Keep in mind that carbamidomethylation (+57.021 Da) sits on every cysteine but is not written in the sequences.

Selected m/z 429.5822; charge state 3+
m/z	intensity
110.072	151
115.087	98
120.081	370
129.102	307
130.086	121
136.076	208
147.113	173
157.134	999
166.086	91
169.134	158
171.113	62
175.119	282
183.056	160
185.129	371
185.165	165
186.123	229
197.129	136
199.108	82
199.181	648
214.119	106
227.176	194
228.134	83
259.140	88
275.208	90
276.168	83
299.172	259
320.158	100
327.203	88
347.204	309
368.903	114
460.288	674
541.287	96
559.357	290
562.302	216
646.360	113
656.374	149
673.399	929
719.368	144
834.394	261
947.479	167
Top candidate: LLLLDSQNDKK (confidence 99%)
Elemental formula: C56H99N15O19
Error: +0.5 ppm
Matched intensity: 25%
Bond coverage: 6 of 10
Neutral mass: 1285.725 Da
Residues whose order the peaks leave open: S6-D9
Peaks accounted for: 199.18 (a2), 129.10 (y1-H2O), 834.39 (y7), 562.30 (b10-NH3^2), 227.18 (b2), 147.11 (y1), 947.48 (y8), 719.37 (y6), 130.09 (y1-NH3), 275.21 (y2)

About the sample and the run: Species listed for the study: Spodoptera frugiperda and Trichoplusia ni. Proteins were proteolysed with trypsin. These are deconvoluted peaks, so an ion of higher charge, the precursor included, can appear at its 1+ m/z.